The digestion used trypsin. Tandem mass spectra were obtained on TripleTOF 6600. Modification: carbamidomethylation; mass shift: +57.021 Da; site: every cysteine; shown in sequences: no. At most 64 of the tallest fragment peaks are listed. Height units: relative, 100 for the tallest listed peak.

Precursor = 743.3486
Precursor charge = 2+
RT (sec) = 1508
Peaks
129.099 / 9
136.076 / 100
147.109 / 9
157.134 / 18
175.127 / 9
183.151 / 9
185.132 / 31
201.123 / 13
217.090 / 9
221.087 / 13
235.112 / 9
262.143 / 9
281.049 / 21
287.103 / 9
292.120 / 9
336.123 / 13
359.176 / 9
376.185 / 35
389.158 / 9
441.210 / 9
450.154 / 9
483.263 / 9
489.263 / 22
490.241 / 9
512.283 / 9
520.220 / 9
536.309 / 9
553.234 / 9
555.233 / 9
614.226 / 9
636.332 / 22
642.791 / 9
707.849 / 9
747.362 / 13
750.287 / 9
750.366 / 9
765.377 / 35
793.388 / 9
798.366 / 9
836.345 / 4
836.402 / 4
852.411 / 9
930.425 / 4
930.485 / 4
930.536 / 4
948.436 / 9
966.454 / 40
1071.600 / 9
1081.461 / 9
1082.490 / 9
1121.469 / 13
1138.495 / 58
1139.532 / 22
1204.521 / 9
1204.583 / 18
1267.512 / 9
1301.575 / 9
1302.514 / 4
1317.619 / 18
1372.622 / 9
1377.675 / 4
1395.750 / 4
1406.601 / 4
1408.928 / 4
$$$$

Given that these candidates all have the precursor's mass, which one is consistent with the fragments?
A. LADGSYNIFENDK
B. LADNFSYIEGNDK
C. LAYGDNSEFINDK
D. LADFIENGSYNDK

C
The b and y ion matches total 5 for A, 4 for B, 11 for C and 4 for D.

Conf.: confident, 99%
Labelled peaks: 136.076 Imm-Y, 157.134 a2, 262.143 y2, 376.185 y3, 489.263 y4, 636.332 y5, 747.362 y6-H2O, 765.377 y6, 852.411 y7, 948.436 y8-H2O, 966.454 y8, 1081.461 y9, 1121.469 y10-NH3, 1138.495 y10, 1301.575 y11, 1372.622 y12